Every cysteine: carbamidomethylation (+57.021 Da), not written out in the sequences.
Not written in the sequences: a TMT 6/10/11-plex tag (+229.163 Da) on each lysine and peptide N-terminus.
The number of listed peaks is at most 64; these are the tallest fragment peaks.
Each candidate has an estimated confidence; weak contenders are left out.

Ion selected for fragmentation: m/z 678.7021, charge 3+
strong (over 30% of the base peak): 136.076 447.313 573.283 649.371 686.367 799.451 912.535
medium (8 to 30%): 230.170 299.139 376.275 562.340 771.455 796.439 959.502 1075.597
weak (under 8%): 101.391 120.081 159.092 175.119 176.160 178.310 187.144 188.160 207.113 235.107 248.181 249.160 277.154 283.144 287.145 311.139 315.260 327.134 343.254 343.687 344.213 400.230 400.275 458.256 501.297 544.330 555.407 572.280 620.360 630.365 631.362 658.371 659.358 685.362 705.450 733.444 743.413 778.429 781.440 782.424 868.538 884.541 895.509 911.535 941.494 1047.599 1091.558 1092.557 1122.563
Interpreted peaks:
- b5, 799.451
- b4, 686.367
- b3, 573.283
- b6, 912.535
- y2, 447.313
- Y immonium, 136.076
- y4, 649.371
- y5, 796.439
- y1, 376.275
- whole tag, 230.170
- y3, 562.340
- b7, 1075.597
- a5, 771.455
- y6, 959.502
- internal YY-CO, 299.139
- a6, 884.541
- internal YF-CO, 283.144
- F immonium, 120.081
- a7, 1047.599
- internal LY-CO, 249.160
- y7, 1122.563
- b2, 458.256
- a4, 658.371
- y4-H2O, 631.362
- internal LY, 277.154
- y5-H2O, 778.429
- internal YY, 327.134
- b1, 344.213
- internal FS-CO, 207.113
- b5-NH3, 782.424
- y6-H2O, 941.494
- internal YF, 311.139
- y3-H2O, 544.330
- internal FS, 235.107
- b5-H2O, 781.440
- b6-NH3, 895.509
Top hit: NNDLILYYFSDAK (99%)
Modifications: only the fixed ones
Formula: C89[13C]8H146N18[15N]2O27
Monoisotopic mass: 2033.0875 Da
Precursor error: -1.5 ppm
Intensity explained: 92%
Protein match: Long-chain-fatty-acid--CoA ligase 5 (Acsl5, Q8JZR0)
Protein's organism: Mus musculus
Precursor neutral mass: 2033.084 Da
Order taken from the database: none

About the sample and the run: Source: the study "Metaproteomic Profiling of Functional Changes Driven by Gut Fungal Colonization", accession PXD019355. The material is from Mus musculus. Gnotobiotic mice were colonized with a bacterial consortium, a fungal consortium, both, or kept germ-free to study how gut fungi change the host proteome. Jejunal tissue was analysed with TMT 6-plex labelling, with several samples mixed in each run. The sample: material: jejunal tissue. The enzyme used for digestion was trypsin. For these measurements the instrument was Orbitrap Fusion Lumos and fragmentation was done by HCD.